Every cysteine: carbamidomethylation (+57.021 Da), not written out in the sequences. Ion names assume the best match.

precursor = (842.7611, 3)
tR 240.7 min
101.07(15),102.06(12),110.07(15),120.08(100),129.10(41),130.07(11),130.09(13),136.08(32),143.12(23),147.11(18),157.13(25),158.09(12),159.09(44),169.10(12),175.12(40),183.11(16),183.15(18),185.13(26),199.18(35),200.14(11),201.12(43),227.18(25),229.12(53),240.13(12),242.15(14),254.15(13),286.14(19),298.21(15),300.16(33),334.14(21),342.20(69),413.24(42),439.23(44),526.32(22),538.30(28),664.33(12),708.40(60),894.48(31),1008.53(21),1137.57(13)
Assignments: y_1 at 175.12; y_3 at 439.23; y_4 at 538.30; y_6 at 708.40; y_7 at 894.48; y_8 at 1008.53; y_9 at 1137.57; b_2 at 229.12; b_3 at 342.20; b_5 at 526.32; y_1-NH3 at 158.09; a_2 at 201.12; int. IA-CO at 157.13; int. IA at 185.13; int. LI-CO at 199.18; int. LI at 227.18; int. LIA at 298.21; int. IAD at 300.16; int. ADF at 334.14; int. DLIA at 413.24; immonium E at 102.06; immonium F at 120.08; immonium Y at 136.08; immonium W at 159.09
First choice: IDLIAIADFAAGAM[Oxidation]ENWGLVTYR 0.90
Modifications: oxidation on M14
Theoretical neutral mass: 2525.2624 Da
Precursor mass error: -0.4 ppm
Cleavages seen: 10 of 22
Organism: Homo sapiens

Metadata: The sample was taken from Homo sapiens. The sample: material: primary fibroblasts; treatment: interleukin 1-beta; extract: cytoplasmic fraction; method: Q Exactive, data-dependent, label-free. Proteolysis was carried out with trypsin. Fragmented using HCD.